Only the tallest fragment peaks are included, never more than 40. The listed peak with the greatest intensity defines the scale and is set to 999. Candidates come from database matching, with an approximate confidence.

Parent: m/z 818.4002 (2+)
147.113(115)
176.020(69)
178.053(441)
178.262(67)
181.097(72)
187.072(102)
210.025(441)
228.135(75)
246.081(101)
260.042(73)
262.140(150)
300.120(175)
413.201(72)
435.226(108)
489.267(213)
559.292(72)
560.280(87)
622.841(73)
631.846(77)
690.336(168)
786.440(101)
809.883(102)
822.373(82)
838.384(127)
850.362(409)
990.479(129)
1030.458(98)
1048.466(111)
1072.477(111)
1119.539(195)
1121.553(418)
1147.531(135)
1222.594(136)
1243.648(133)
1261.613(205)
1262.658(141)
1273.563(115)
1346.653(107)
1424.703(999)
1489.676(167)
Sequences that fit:
#1 (cam)-RNQSFC(cam)PTVNLDK, 45%
Observed mass: 1634.786 Da
Fragment matches: 147.11 y1, 262.14 y2, 489.27 y4, 786.44 y7, 690.34 b5, 850.36 b6, 1048.47 b8, 1147.53 b9, 1489.68 b12, 1030.46 b8-H2O, 822.37 a6, 1119.54 a9, 809.88 p-NH3^2+

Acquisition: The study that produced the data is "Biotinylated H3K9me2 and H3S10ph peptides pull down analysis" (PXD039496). The sample derives from Mus musculus. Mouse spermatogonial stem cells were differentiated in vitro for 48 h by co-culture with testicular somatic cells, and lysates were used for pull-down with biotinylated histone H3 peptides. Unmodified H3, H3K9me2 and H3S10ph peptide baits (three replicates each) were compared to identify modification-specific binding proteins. Enzyme: trypsin. MS/MS acquired on Orbitrap Fusion Lumos. Processing: isotope clusters collapsed and converted to charge 1; other peaks left as measured.